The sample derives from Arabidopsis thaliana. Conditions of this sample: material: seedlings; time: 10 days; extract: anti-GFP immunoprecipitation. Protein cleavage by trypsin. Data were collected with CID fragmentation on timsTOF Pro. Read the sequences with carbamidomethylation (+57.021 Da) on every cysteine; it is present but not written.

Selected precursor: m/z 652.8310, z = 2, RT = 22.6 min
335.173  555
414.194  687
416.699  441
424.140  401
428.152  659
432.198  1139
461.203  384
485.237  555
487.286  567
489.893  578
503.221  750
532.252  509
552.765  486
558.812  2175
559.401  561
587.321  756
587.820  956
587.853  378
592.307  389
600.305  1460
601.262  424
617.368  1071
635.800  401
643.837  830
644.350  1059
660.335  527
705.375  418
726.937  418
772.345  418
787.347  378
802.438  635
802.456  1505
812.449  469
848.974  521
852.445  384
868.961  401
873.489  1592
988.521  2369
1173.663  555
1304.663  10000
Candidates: {"MGKDAGQELLSR": "99%"}
Modifications: none
Elemental formula: C53H93N17O19S
Explained intensity: 32%
Cleavages seen: 6 of 11
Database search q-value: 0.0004
Residues the ladder does not order: G6-Q7, E8-R12
Explained peaks:
b4-H2O+ 414.194
b4+ 432.198
y10++ 558.812
y11++ 587.321
y11++ M+1 587.820
y5+ 617.368
prec-H2O++ 643.837
y7+ 802.438
y8+ 873.489
y9+ 988.521